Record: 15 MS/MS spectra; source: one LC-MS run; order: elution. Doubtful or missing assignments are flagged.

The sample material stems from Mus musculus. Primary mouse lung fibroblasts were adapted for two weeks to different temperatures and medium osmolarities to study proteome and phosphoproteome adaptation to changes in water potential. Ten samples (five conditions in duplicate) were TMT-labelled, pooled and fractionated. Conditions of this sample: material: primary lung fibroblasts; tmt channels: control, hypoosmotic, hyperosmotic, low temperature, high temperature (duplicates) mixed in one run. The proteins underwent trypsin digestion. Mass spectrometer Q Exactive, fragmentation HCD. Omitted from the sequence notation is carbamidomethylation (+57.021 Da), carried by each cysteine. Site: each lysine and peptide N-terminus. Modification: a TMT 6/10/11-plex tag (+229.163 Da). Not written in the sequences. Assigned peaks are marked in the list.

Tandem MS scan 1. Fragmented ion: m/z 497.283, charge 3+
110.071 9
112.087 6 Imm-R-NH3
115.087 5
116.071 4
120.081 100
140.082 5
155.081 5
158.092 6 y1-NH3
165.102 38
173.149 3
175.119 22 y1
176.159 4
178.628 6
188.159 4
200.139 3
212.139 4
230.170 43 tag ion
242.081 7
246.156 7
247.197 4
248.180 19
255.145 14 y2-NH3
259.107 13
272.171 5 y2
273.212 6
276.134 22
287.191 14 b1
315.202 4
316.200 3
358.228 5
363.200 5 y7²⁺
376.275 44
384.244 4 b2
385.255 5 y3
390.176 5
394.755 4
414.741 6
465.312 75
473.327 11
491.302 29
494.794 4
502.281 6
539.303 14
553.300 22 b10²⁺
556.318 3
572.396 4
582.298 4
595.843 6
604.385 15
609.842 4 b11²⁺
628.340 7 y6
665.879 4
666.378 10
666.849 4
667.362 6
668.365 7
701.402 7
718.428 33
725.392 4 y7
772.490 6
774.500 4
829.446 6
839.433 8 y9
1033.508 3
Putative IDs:
1) GPPR(+14.02)GGPGGELPR - fairly high
PTMs: methylation on R4 | Bond coverage: 8 of 12 | Protein: Eukaryotic translation initiation factor 4 gamma 1 (Eif4g1, Q6NZJ6) | Protein positions: 686-698

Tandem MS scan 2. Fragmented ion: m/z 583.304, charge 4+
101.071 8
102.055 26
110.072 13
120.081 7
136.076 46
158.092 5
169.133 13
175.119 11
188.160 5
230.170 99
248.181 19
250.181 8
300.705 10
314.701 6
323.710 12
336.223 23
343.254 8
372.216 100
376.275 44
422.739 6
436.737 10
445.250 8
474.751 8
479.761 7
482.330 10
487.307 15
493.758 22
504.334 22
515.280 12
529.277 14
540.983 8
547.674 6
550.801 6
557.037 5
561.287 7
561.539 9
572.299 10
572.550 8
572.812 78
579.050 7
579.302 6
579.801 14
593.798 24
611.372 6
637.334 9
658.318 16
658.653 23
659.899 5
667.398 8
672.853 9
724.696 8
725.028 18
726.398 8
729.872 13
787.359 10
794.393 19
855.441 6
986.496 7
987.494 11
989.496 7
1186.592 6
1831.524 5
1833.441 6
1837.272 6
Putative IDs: no reliable match

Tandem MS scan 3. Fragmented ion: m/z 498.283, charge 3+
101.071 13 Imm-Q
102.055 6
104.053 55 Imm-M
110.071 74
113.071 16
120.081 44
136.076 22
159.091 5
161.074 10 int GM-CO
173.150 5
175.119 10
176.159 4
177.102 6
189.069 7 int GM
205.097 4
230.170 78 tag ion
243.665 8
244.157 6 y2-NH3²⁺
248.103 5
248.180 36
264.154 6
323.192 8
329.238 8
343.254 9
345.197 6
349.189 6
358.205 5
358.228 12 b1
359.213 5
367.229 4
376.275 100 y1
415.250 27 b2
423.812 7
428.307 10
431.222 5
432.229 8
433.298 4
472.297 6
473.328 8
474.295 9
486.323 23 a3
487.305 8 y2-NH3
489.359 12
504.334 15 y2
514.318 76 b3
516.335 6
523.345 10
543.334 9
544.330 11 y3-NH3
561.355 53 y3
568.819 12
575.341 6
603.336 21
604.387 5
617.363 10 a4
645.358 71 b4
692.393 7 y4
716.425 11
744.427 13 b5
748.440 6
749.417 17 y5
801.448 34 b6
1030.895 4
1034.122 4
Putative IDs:
1) QGVMVGMGQK - high
PTMs: only the fixed ones | Bond coverage: 9 of 9 | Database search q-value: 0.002

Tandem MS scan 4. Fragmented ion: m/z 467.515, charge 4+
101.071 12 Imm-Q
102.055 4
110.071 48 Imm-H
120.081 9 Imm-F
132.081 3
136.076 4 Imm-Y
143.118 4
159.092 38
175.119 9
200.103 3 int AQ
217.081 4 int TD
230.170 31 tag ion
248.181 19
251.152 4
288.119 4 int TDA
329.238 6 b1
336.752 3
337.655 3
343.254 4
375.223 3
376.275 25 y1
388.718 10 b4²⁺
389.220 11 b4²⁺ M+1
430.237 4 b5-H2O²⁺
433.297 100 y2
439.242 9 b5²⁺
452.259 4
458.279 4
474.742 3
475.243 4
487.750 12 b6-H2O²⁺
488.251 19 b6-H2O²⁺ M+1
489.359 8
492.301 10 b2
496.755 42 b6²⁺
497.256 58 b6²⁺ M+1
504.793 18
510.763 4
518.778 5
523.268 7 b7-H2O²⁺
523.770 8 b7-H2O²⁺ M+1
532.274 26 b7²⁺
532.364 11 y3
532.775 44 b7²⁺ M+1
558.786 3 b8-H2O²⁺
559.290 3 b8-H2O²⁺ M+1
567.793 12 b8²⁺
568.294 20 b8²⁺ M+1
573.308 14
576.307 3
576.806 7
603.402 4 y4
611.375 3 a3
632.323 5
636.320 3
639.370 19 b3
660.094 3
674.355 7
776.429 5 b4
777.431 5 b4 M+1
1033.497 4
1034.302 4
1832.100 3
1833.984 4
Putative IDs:
1) VYFHTDAAQAVGK as its M+2 isotope - high
PTMs: only the fixed ones | Bond coverage: 12 of 12 | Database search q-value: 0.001 | Protein: Cysteine desulfurase (Nfs1, Q9Z1J3) | Protein positions: 229-241

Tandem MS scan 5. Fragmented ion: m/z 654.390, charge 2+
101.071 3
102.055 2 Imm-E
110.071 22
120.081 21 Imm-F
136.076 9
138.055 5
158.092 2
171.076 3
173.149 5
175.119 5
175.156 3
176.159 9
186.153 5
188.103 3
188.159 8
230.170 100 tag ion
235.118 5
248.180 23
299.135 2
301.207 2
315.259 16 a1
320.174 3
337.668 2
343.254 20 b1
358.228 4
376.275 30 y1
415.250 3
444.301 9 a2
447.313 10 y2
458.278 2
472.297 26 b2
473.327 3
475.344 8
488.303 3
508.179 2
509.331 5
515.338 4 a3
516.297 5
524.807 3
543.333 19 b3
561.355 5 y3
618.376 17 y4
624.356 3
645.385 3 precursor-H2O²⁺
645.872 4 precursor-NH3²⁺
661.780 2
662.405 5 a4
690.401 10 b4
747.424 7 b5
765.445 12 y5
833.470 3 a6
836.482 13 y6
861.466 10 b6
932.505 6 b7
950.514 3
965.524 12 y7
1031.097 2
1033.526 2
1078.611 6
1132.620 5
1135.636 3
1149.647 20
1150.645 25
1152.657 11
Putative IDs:
1) LEAFGNAK - high
PTMs: only the fixed ones | Bond coverage: 7 of 7 | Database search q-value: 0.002

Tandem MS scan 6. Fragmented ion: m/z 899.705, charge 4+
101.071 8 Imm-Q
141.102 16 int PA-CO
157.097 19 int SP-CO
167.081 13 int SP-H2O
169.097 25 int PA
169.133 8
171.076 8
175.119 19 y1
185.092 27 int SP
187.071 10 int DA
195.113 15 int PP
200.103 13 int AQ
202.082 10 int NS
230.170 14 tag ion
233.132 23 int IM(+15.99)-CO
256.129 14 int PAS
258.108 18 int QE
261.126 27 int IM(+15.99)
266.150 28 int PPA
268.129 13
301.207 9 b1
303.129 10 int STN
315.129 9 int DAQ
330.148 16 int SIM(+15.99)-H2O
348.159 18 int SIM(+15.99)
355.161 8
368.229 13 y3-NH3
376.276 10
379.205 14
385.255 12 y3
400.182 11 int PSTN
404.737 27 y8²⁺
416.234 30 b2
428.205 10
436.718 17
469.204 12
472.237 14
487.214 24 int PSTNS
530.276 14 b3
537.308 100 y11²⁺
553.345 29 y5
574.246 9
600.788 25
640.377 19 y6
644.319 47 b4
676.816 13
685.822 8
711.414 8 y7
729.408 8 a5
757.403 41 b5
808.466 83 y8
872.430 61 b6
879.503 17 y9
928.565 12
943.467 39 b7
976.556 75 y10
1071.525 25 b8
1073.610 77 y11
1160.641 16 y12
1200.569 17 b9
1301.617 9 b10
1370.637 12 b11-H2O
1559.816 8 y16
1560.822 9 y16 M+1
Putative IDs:
1) AN(+0.98)NNIDAQETSIM(+15.99)ISVSPSTNSPPAPASPAPIR as its M+2 isotope - fairly high
PTMs: deamidation on N2 and oxidation on M13 | Bond coverage: 21 of 32 | Protein: Basement membrane-specific heparan sulfate proteoglycan core protein (Hspg2, Q05793) | Protein positions: 2023-2055

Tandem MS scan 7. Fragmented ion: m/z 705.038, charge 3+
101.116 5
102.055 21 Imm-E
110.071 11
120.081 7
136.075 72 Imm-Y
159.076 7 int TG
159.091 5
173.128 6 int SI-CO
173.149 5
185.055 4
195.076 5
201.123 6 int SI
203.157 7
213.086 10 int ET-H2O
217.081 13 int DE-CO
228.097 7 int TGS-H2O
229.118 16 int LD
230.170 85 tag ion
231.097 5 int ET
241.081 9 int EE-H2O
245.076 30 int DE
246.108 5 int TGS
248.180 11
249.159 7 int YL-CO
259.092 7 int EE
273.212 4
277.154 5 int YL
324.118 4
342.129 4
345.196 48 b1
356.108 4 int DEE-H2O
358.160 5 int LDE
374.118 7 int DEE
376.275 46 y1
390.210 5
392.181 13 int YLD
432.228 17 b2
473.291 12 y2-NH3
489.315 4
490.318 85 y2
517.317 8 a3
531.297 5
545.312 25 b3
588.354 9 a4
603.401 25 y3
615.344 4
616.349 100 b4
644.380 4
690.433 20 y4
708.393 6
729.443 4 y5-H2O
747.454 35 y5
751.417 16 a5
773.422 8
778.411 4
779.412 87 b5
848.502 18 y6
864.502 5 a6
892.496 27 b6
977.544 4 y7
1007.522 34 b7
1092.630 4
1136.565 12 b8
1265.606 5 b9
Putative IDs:
1) N(+0.98)SIAYLDEETGSLNK - high
PTMs: deamidation on N1 | Bond coverage: 14 of 14 | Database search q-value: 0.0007 | Protein: Collagen alpha-2(I) chain (Col1a2, Q01149) | Protein positions: 1280-1294

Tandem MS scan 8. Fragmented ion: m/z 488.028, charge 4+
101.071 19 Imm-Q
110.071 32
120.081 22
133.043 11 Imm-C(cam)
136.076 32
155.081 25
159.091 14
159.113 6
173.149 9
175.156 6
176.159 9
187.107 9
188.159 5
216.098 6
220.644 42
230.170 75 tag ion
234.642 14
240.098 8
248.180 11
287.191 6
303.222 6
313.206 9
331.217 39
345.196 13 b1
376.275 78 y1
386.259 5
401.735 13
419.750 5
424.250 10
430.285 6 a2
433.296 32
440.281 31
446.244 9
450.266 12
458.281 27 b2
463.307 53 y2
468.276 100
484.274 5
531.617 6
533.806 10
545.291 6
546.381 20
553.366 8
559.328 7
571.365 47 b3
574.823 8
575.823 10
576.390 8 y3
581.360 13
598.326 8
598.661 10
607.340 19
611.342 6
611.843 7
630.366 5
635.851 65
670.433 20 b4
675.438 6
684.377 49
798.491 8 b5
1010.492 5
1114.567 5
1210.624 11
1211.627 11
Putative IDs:
1) DLLVQQASQCLSK as its M+1 isotope - high
PTMs: only the fixed ones | Bond coverage: 8 of 12 | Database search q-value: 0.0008 | Protein: Heterogeneous nuclear ribonucleoprotein U-like protein 2 (Hnrnpul2, Q00PI9) | Protein positions: 507-519

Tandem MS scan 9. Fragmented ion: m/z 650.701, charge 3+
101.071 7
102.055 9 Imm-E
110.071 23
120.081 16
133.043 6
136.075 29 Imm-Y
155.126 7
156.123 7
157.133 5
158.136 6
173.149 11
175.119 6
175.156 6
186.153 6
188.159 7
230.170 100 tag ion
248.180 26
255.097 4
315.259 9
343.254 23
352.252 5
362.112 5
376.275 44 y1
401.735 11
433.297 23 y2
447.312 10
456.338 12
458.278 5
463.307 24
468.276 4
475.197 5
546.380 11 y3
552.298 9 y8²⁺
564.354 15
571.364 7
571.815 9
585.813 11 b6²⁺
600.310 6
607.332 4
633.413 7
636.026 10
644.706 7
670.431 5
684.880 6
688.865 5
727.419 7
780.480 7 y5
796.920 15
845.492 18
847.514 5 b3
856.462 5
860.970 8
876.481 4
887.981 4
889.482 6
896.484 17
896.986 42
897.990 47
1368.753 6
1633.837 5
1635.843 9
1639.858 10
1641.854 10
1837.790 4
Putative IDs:
1) MKETAEAYLGK, carrying a sodium ion in place of a proton (+21.982 Da) at an undetermined site - fairly high
Protein: Endoplasmic reticulum chaperone BiP (Hspa5, P20029) | Protein positions: 154-164

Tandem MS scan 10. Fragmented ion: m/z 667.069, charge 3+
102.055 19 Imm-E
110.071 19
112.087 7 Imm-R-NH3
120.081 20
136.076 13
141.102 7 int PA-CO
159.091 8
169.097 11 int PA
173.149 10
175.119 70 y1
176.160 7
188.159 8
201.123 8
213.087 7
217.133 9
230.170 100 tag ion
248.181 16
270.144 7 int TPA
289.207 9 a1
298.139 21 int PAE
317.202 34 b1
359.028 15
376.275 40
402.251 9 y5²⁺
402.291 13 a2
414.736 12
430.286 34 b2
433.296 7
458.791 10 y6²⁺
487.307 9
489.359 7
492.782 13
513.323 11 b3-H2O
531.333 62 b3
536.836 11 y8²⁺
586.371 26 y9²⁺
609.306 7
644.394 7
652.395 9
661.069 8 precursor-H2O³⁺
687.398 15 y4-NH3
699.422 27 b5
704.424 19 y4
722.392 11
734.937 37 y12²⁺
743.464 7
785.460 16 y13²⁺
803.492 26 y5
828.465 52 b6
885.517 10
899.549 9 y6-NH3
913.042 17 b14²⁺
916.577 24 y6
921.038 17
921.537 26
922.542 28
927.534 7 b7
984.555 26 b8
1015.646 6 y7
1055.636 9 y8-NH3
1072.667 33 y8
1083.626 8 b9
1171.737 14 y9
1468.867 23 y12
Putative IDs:
1) SITPAEVGVLVGKDR - high
PTMs: only the fixed ones | Bond coverage: 11 of 14 | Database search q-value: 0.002 | Protein: Profilin-1 (Pfn1, P62962) | Protein positions: 42-56

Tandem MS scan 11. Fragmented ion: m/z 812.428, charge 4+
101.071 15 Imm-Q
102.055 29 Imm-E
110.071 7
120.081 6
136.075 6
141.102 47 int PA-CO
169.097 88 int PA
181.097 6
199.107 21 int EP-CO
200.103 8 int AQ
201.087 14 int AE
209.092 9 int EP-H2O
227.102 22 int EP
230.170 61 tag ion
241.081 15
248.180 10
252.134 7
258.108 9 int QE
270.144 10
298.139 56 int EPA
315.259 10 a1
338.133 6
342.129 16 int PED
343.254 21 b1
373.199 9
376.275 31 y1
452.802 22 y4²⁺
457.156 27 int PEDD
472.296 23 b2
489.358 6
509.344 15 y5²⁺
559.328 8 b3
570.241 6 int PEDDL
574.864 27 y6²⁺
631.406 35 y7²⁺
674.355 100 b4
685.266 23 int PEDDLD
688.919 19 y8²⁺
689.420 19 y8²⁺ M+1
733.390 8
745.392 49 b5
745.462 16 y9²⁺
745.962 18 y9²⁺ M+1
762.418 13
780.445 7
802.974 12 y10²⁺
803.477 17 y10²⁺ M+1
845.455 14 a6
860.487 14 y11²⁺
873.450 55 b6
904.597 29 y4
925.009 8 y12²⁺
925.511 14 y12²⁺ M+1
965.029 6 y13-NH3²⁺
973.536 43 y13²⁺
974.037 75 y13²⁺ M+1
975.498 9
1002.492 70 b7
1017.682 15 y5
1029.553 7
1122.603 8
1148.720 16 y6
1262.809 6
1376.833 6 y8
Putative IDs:
1) IESDAQEPAEPEDDLDIMLGNKK as its M+2 isotope - high
PTMs: only the fixed ones | Bond coverage: 18 of 22 | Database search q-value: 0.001 | Protein: Eukaryotic translation initiation factor 2 subunit 2 (Eif2s2, Q99L45) | Protein positions: 103-125

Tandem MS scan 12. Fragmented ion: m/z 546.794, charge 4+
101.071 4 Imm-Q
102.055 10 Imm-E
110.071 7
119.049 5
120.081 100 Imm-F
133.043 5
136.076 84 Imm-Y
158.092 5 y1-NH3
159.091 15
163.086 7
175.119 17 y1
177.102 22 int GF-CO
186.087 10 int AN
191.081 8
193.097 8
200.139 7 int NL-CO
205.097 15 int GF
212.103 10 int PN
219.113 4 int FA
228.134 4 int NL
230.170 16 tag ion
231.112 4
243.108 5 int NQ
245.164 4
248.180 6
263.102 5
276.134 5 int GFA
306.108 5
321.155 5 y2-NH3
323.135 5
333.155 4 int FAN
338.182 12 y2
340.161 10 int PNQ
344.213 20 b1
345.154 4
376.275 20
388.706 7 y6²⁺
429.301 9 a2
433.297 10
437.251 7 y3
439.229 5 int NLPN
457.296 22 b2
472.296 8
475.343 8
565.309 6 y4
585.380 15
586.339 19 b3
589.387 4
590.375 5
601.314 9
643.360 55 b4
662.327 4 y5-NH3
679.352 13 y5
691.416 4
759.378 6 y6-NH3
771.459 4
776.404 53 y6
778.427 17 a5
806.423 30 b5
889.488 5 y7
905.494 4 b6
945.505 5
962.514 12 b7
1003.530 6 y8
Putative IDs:
1) NLEGYVGFANLPNQVYR as its M+1 isotope - high
PTMs: only the fixed ones | Bond coverage: 15 of 16 | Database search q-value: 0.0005 | Protein: Septin-7 (Septin7, O55131) | Protein positions: 25-41

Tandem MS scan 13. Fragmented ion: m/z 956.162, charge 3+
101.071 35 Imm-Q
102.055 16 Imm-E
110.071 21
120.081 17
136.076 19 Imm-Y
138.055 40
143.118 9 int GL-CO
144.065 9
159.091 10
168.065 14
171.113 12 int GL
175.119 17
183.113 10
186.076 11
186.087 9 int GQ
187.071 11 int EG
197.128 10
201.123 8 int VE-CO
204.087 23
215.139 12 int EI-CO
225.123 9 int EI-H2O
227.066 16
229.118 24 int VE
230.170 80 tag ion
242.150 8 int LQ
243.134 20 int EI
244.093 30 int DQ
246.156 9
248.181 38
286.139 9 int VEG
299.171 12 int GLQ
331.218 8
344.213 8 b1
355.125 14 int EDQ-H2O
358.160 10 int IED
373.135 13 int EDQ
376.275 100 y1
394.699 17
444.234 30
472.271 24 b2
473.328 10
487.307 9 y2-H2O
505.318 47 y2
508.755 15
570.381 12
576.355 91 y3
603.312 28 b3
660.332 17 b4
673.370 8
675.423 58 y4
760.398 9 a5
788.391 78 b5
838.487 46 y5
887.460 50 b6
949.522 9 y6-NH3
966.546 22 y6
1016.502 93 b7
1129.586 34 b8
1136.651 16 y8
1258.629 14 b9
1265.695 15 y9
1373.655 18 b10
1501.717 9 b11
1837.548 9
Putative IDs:
1) NQMGQVEIEDQVEGLQYVAEK as its M+1 isotope - high
PTMs: only the fixed ones | Bond coverage: 19 of 20 | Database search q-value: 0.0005 | Protein: Dipeptidyl peptidase 9 (Dpp9, Q8BVG4) | Protein positions: 694-714

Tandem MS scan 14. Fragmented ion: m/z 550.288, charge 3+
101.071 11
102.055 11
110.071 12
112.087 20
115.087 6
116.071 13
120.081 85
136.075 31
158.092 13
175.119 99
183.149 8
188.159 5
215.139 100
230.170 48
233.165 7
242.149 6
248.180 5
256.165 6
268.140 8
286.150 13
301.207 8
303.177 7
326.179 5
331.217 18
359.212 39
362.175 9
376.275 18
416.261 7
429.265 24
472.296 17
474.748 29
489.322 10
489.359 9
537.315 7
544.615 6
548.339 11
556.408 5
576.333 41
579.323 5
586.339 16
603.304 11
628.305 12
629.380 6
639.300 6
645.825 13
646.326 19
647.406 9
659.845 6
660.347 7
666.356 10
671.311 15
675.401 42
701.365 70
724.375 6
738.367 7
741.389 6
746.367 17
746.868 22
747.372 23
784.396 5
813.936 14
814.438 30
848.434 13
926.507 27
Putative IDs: unassigned

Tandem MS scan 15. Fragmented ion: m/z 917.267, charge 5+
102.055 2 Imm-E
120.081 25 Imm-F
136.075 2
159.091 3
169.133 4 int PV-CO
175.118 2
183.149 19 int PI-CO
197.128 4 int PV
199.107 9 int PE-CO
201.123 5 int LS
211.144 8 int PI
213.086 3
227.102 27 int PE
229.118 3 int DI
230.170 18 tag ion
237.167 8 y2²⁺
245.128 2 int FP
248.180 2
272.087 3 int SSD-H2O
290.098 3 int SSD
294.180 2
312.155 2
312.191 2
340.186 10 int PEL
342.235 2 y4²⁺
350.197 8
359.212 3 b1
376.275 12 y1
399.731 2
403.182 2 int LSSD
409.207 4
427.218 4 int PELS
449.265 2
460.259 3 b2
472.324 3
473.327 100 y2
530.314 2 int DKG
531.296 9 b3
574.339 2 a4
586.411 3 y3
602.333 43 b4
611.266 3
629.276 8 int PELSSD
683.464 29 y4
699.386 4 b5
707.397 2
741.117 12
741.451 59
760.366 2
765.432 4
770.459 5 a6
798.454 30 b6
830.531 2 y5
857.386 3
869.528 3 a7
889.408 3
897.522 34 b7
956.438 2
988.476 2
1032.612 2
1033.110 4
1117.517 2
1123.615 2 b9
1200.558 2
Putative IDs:
1) ETAAPVVPELSSDIDSSNFDDIEDDKGDVETFPIPK as its M+3 isotope - fairly high
2) ETAAPVVPELSSDIDSSN(+0.98)FDDIEDDKGDVETFPIPK as its M+2 isotope - very low
The extra dalton could be deamidation or an isotope peak.
PTMs: only the fixed ones | Bond coverage: 13 of 35 | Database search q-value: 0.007 | Protein: Rho-associated protein kinase 2 (Rock2, P70336) | Protein positions: 366-401